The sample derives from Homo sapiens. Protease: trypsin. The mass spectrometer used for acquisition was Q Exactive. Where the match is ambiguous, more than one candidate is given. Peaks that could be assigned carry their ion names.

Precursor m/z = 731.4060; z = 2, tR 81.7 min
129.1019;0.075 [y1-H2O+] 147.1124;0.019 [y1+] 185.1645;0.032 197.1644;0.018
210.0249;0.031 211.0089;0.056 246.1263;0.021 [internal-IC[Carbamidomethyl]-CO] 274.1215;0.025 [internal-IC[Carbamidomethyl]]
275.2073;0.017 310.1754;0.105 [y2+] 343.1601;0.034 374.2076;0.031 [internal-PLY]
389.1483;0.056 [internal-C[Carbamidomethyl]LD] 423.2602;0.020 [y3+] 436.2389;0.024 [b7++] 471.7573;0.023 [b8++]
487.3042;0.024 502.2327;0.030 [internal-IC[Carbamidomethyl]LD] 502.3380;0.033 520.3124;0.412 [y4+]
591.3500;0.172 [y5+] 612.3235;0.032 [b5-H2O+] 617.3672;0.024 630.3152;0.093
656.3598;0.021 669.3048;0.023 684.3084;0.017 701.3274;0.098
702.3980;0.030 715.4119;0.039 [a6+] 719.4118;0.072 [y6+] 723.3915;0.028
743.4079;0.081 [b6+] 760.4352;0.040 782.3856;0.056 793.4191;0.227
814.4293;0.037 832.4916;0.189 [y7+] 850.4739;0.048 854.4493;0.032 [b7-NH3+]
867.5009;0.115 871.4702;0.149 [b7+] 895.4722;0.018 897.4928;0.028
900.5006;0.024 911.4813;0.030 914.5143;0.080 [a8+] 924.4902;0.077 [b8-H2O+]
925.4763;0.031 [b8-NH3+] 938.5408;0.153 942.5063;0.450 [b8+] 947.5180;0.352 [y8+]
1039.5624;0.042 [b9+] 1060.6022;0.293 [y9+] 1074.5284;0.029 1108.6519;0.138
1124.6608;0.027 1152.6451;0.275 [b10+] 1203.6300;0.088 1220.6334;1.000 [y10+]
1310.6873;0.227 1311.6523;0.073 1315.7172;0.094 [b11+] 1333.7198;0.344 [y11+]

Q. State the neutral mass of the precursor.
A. 1460.797 Da, from (m/z − 1.00728) × 2.

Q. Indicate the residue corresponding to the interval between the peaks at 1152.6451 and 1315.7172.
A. Gap 163.0721: tyrosine (Y), residue mass 163.0633.

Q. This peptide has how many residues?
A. 12 amino acid residues.

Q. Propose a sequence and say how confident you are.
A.
- KIC[Carbamidomethyl]LDLQAPLYK (strong)

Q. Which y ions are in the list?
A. y1, y2, y3, y4, y5, y6, y7, y8, y9, y10 and y11.